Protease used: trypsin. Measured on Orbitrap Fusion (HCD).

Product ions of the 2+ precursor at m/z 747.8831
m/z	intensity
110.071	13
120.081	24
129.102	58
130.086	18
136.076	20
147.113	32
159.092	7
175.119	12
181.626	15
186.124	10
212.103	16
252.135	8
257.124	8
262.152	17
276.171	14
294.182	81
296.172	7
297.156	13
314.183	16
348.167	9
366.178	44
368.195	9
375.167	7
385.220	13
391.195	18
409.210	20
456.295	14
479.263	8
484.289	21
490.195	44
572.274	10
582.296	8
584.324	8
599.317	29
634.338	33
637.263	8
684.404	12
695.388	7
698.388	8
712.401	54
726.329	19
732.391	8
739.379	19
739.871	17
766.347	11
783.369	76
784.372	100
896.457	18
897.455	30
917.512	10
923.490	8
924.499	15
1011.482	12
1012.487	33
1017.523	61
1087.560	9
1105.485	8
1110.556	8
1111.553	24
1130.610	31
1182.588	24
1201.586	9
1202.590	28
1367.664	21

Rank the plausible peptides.
KGQAVDIPNYDFK, probability 0.99

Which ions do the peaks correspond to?
imm F 120.081 | y1-H2O+ 129.102 | y1-NH3+ 130.086 | imm Y 136.076 | y1+ 147.113 | b2+ 186.124 | PN internal 212.103 | GQA internal 257.124 | y2-H2O+ 276.171 | y2+ 294.182 | b3-H2O+ 296.172 | b3-NH3+ 297.156 | b3+ 314.183 | b4-NH3+ 368.195 | PNY internal 375.167 | b4+ 385.220 | y3-H2O+ 391.195 | y3+ 409.210 | a5+ 456.295 | b5+ 484.289 | PNYD internal 490.195 | y4+ 572.274 | b6-NH3+ 582.296 | b6+ 599.317 | PNYDF internal 637.263 | a7+ 684.404 | b7+ 712.401 | parent-NH3++ 739.379 | y6-NH3+ 766.347 | y6+ 783.369 | y7+ 896.457 | b9+ 923.490 | y8+ 1011.482 | y9+ 1110.556 | b11+ 1201.586

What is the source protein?
Uridine kinase-like protein 3 (UKL3, Q8VYB2), residues 118 to 130; number of other genes with the same peptide: 4.

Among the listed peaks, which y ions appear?
y1, y2, y3, y4, y6, y7, y8 and y9.

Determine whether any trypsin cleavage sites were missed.
1 missed: after K1.